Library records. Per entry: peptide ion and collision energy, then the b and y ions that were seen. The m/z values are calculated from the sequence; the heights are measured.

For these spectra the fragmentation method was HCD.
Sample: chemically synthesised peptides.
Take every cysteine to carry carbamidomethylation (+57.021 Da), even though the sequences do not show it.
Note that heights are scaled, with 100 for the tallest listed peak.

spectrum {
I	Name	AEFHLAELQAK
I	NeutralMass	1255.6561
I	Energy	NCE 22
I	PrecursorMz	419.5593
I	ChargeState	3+
idx	peak_mz	Relative	Ion
1	147.113	2	y1
2	201.087	17	b2
3	218.150	3	y2
4	230.150	1	y4++
5	243.111	1	b4++
6	299.653	1	b5++
7	330.190	1	y6++
8	335.171	2	b6++
9	346.208	3	y3
10	386.732	1	y7++
11	399.693	2	b7++
12	455.261	14	y8++
13	459.293	8	y4
14	485.214	3	b4
15	528.795	100	y9++
16	588.335	11	y5
17	593.317	40	y10++
18	598.298	4	b5
19	659.372	14	y6
20	669.336	2	b6
21	772.456	17	y7
22	798.378	3	b7
23	909.515	1	y8
24	911.462	1	b8
25	1039.521	1	b9
}

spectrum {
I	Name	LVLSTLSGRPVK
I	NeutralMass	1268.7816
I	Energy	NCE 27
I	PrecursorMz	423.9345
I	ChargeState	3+
idx	peak_mz	Relative	Ion
1	147.113	7	y1
2	213.160	37	b2
3	322.198	1	y6++
4	326.244	2	b3
5	343.234	5	y3
6	378.740	10	y7++
7	429.264	27	y8++
8	472.780	50	y9++
9	499.335	1	y4
10	529.322	100	y10++
11	556.357	19	y5
12	578.856	18	y11++
13	643.389	61	y6
14	756.473	25	y7
15	857.520	19	y8
16	944.552	21	y9
}

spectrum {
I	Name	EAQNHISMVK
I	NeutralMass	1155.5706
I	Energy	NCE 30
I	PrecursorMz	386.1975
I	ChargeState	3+
idx	peak_mz	Relative	Ion
1	147.113	100	y1
2	246.181	45	y2
3	357.702	37	y6++
4	377.222	15	y3
5	414.723	32	y7++
6	464.254	73	y4
7	478.753	4	y8++
8	514.271	6	y9++
9	577.338	41	y5
10	693.331	8	b6
11	714.397	11	y6
12	828.440	2	y7
}

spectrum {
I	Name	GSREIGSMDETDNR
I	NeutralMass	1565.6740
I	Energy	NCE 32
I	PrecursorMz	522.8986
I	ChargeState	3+
idx	peak_mz	Relative	Ion
1	145.061	5	b2
2	175.119	10	y1
3	215.606	1	b4++
4	253.122	3	y4++
5	289.162	79	y2
6	301.162	5	b3
7	344.175	3	b7++
8	404.189	30	y3
9	409.695	1	b8++
10	430.204	13	b4
11	440.677	2	y7++
12	467.208	4	b9++
13	505.237	81	y4
14	543.289	25	b5
15	600.310	27	b6
16	634.279	55	y5
17	687.342	84	b7
18	711.818	1	y12++
19	749.306	100	y6
20	818.383	18	b8
21	880.346	10	y7
22	933.409	21	b9
23	967.379	3	y8
24	1024.400	2	y9
25	1062.452	4	b10
}